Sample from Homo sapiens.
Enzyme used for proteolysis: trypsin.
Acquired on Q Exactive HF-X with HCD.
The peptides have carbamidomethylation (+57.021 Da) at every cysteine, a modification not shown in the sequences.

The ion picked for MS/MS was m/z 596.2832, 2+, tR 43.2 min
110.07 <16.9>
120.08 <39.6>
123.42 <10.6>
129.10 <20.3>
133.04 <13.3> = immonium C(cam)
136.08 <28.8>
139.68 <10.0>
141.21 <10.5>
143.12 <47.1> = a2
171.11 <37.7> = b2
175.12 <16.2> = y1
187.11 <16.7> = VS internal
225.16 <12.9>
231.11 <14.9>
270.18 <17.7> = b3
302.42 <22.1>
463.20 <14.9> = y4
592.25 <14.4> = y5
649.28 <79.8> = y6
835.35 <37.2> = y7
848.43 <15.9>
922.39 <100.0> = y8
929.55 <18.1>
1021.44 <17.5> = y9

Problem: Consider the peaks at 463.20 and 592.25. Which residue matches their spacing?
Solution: Observed difference: 129.05. Matching residue: glutamate (E). Residue mass: 129.04.

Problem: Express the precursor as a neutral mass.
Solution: 1190.552 Da, where the mass equals 2 times (m/z − 1.00728).

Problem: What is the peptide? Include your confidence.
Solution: GIVSWGEGCAR, 0.99

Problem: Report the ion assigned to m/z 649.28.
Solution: At m/z 649.28 the ion is y6, which denotes the last 6 residues (GEGCAR), charge 1+.

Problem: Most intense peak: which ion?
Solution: The ion observed at m/z 922.39 is y8. It represents the last 8 residues (SWGEGCAR), charge 1+.

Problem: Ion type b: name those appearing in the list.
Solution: b2 and b3.